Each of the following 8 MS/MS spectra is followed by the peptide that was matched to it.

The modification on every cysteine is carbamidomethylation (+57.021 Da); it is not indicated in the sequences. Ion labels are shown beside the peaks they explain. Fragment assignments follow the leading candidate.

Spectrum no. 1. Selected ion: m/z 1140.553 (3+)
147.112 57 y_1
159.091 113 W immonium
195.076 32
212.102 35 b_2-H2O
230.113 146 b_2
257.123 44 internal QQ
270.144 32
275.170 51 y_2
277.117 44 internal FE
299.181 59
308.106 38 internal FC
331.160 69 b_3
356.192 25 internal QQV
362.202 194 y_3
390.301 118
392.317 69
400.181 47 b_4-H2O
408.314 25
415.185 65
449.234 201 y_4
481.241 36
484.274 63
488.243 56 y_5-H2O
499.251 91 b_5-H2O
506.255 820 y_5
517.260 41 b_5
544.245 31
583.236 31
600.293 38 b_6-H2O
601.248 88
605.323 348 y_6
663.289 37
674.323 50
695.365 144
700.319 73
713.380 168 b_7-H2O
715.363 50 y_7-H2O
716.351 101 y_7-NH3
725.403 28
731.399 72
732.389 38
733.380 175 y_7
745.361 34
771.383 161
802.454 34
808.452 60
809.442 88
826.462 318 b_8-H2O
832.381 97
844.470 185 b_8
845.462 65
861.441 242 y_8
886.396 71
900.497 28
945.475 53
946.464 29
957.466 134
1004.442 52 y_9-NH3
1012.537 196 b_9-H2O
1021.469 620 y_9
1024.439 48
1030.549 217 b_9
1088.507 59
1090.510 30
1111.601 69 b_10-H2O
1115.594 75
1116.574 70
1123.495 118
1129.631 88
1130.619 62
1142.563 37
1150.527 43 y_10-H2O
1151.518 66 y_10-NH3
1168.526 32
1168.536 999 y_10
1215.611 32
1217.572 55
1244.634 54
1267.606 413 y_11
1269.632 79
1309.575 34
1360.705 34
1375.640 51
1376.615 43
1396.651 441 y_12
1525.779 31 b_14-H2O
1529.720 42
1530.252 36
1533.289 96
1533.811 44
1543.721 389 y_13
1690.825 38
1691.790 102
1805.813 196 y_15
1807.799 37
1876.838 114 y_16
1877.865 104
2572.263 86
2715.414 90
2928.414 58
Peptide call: TQTSVTLLWVEEGVADFFEVFCQQVGSSQK
Assignment confidence: high
Alternatives: n/a
PTMs: only the fixed ones
Chemical formula: C153H231N37O50S
Residues whose order the peaks leave open: T1-Q2, S4-V5, T6-L8, V10-V14, D16-F17

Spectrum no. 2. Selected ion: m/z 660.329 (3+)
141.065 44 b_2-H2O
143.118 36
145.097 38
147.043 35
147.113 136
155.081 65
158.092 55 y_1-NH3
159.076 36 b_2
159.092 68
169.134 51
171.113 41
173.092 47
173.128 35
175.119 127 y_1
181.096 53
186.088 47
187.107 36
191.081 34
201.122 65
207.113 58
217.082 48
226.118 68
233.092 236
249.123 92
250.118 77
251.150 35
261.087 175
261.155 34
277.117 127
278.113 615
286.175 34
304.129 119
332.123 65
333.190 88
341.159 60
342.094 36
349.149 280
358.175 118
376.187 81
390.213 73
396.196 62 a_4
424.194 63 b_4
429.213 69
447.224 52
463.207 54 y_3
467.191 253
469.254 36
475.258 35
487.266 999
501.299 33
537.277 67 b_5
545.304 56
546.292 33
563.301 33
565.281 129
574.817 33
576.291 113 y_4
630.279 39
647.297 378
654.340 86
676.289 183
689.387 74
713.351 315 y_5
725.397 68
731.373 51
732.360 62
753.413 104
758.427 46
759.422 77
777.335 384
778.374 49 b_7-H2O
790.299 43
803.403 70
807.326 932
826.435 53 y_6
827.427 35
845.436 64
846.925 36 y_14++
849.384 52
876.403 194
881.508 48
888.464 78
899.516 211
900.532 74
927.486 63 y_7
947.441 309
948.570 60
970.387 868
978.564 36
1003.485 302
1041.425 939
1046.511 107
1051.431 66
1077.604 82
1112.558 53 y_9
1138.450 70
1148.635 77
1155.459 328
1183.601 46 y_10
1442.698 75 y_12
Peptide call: GTQHIMQAGQTLHLQCR
Assignment confidence: fairly high
Alternatives: n/a
PTMs: only the fixed ones
Chemical formula: C81H135N29O25S2
Residues whose order the peaks leave open: G1-T2, M6-Q7, G9-Q10, Q15-C16

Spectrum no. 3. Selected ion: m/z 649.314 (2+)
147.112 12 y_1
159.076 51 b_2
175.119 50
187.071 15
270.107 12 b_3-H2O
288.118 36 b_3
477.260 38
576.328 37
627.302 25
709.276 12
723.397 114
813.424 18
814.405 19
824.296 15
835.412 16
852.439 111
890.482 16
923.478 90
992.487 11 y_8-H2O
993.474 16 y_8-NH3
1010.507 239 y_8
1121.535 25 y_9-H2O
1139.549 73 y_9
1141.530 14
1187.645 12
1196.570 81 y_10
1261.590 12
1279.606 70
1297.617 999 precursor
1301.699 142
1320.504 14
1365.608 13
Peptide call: TGELYTWGWGK
Assignment confidence: fairly high
Alternatives: n/a
PTMs: none
Chemical formula: C62H84N14O17
Residues whose order the peaks leave open: L4-G10

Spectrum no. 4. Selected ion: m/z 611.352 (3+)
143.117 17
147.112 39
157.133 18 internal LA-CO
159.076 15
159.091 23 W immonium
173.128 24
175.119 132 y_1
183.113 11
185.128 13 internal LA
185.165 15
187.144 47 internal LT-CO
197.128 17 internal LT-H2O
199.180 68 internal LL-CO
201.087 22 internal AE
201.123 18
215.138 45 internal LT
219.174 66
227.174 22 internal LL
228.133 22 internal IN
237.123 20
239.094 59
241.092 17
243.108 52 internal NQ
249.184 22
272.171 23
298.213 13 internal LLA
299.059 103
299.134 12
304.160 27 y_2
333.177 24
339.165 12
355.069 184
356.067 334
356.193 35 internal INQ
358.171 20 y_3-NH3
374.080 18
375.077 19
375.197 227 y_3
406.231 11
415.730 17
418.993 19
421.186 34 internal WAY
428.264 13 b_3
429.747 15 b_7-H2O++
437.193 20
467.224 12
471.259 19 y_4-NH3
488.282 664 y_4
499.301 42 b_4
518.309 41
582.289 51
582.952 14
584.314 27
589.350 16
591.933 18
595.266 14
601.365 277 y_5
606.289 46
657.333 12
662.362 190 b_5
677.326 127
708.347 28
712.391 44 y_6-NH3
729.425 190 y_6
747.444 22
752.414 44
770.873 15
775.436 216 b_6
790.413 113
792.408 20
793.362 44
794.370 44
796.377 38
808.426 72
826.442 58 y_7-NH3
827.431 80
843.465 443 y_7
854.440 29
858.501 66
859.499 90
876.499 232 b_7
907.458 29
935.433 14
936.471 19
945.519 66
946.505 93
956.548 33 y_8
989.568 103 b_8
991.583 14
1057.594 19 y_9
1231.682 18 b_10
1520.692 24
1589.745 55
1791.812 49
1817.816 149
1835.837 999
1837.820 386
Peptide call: KLWAYLTINQLLAER
Assignment confidence: high
Alternatives: n/a
PTMs: none
Chemical formula: C86H138N22O22
Residues whose order the peaks leave open: K1-W3

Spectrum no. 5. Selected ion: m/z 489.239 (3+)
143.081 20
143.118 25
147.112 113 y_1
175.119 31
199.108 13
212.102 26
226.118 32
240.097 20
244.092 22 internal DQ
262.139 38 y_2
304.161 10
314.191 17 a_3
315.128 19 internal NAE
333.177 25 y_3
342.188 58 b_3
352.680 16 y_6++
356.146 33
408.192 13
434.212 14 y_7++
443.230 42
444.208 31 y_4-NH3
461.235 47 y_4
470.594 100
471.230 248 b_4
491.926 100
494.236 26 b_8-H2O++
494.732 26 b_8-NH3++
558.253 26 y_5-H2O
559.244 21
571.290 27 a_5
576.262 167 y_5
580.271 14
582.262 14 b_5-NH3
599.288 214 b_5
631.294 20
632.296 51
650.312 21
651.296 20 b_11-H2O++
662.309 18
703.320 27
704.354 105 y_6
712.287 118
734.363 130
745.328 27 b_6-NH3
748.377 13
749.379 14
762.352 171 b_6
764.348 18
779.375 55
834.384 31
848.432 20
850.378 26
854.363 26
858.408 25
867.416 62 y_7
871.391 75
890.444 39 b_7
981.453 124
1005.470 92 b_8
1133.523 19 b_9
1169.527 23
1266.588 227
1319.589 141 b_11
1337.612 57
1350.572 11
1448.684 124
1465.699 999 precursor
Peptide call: RNAEQYKDQADK
Assignment confidence: high
Alternatives: n/a
PTMs: none
Chemical formula: C60H96N20O23
Residues whose order the peaks leave open: R1-A3

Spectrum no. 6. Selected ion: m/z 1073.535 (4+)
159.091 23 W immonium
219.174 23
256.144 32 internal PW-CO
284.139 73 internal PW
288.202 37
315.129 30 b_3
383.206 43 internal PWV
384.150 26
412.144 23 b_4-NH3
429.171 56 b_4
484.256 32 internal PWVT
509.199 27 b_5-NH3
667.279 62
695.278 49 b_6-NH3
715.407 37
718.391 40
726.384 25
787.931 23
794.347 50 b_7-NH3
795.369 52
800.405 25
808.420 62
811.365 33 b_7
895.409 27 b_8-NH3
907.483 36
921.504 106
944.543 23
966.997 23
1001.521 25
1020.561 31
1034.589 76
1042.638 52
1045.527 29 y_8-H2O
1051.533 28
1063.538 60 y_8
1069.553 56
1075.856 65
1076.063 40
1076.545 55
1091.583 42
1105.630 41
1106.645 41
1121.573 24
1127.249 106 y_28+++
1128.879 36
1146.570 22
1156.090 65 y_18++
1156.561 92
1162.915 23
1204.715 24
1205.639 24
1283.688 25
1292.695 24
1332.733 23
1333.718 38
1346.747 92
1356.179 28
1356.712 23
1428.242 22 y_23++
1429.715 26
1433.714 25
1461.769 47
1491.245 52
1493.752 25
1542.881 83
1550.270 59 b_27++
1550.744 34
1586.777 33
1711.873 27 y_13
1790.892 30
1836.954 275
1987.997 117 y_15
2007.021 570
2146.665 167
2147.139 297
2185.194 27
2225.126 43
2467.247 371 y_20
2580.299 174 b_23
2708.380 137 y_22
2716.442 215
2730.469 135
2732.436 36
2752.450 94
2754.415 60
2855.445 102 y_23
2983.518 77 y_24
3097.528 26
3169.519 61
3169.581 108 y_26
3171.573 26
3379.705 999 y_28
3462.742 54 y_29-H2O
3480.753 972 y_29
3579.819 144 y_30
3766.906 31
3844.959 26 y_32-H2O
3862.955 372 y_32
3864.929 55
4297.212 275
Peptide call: AENNPWVTPIADQFQLGVSHVFEYIRSETYKYLYGR
Assignment confidence: fairly high
Alternatives: n/a
PTMs: none
Chemical formula: C199H288N50O57
Residues whose order the peaks leave open: A1-N3, P5-W6, P9-I10, A11-D12, Q15-L16, G17-V18, S19-V21, F22-E23, Y24-S27, T29-R36

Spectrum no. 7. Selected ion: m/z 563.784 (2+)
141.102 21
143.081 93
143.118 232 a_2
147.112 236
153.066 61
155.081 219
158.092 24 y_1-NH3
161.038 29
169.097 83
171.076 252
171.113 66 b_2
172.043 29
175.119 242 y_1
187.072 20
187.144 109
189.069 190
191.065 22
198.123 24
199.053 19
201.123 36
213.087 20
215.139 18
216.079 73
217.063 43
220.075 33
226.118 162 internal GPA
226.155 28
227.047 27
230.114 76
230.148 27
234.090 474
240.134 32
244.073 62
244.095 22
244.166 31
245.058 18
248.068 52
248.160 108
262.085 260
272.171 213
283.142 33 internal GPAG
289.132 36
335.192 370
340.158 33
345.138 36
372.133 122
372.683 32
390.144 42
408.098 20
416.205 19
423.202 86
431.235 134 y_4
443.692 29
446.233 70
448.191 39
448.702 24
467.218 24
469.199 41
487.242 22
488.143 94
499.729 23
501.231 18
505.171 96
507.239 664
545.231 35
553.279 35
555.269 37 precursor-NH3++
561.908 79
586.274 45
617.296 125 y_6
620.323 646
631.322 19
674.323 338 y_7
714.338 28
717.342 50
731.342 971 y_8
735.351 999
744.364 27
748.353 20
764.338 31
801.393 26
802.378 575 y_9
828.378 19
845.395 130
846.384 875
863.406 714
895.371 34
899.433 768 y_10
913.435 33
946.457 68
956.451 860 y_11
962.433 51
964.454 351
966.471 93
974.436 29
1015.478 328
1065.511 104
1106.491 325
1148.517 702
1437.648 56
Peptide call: AVGPAGGGEAGQR
Assignment confidence: high
Alternatives: n/a
PTMs: none
Chemical formula: C45H75N17O17
Residues whose order the peaks leave open: A1-V2, G8-E9, A10-Q12

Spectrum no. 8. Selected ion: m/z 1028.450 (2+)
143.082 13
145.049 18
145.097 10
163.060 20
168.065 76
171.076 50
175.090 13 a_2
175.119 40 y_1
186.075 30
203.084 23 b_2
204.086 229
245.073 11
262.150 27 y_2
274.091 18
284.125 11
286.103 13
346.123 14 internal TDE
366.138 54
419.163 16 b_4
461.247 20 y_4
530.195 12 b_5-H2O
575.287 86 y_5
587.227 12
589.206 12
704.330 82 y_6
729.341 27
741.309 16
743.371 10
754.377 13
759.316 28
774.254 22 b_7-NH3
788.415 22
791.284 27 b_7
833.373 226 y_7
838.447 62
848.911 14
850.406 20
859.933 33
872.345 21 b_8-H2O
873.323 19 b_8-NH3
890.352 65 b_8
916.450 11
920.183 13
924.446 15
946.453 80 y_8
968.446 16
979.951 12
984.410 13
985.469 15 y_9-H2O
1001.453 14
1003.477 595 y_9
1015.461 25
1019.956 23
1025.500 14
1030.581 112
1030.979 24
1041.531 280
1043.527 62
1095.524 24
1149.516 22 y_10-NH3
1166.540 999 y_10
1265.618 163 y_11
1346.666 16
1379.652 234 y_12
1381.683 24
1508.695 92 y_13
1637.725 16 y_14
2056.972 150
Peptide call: MATDEENVYGLEENAQSR
Assignment confidence: high
Alternatives: n/a
PTMs: none
Chemical formula: C83H130N24O35S
Residues whose order the peaks leave open: M1-A2, T3-D4, A15-Q16

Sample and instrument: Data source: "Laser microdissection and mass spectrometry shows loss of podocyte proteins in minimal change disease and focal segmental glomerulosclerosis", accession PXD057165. The analysed material came from Homo sapiens. Observational proteomic study comparing podocyte proteins in laser-microdissected glomeruli from kidney biopsies of adults with minimal change disease and primary focal segmental glomerulosclerosis against membranous nephropathy (proteinuric control) and time-zero kidney transplant biopsies (nonproteinuric control). Each case was processed and analysed separately by label-free LC-MS/MS. The proteins were cleaved with trypsin. Which instrument? Q Exactive.